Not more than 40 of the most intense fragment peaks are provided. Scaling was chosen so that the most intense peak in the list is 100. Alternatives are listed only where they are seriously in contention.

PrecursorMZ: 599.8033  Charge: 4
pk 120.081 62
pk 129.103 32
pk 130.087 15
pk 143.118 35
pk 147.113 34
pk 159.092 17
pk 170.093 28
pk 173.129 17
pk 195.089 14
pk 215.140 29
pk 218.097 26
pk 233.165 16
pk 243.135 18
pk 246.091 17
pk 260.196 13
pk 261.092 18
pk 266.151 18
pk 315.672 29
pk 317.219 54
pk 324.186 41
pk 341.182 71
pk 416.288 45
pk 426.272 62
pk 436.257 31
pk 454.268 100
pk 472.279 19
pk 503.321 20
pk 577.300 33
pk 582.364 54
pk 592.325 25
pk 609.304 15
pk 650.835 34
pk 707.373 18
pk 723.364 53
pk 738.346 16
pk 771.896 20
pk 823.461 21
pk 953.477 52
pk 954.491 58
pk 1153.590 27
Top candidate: GLGHINMMELFSISKEFWEK
Estimated confidence: confident, 99%
Other possibilities: -
Molecular formula: C110H166N26O30S2 | Explained intensity: 37% | Bonds covered: 10 of 19 | Species: Homo sapiens | Order taken from the database: G1-N6, S12-I13, S14-K15, F17-E19
Fragment annotation:
- imm. F, 120.081
- y1-H2O, 129.103
- y1-NH3, 130.087
- a2, 143.118
- y1, 147.113
- imm. W, 159.092
- y9 2+, 577.300
- b6, 592.325
- y4, 609.304
- y10 2+, 650.835
- y11 2+, 707.373
- b7, 723.364
- y5, 738.346
- y12 2+, 771.896
- y7, 953.477
- y9, 1153.590

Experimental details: This one is from Homo sapiens. Peptides were produced with trypsin as the protease. These are HCD spectra acquired on Q Exactive.